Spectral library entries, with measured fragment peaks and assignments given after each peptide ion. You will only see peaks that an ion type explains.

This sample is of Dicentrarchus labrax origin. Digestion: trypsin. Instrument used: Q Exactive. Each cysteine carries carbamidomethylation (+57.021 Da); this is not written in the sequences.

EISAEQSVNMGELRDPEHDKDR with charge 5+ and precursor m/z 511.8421
187.108=19 (int. SV)
198.087=13 (int. QS-H2O)
201.087=14 (int. AE)
201.123=9 (int. IS)
215.139=46 (a2)
216.098=5 (int. QS)
218.096=20 (int. NM-CO)
225.123=23 (b2-H2O)
240.098=18 (int. EQ-H2O)
243.134=10 (b2)
244.127=5 (int. DK)
246.090=11 (int. NM)
258.108=7 (int. EQ)
270.108=7 (int. SAE-H2O)
288.119=19 (int. SAE)
290.146=7 (y2)
301.150=7 (int. SVN)
312.155=30 (b3-H2O)
329.146=7 (int. AEQ)
335.667=43 (y5(2+))
383.191=27 (b4-H2O)
385.220=8 (int. LRD)
416.177=9 (int. SAEQ)
418.240=50 (y3)
448.714=100 (y7(2+))
489.571=11 (y12(3+))
530.245=9 (b5)
533.268=42 (y4)
633.304=5 (y16(3+))
640.819=17 (y10(2+))
670.324=42 (y5)
705.342=6 (y11(2+))
713.322=6 (b19(3+))
725.344=6 (y12-NH3(2+))
727.328=11 (b7-H2O)
733.852=68 (y12(2+))
856.392=32 (y14(2+))
896.420=38 (y7)
1011.448=7 (y8)
Confidence: 99%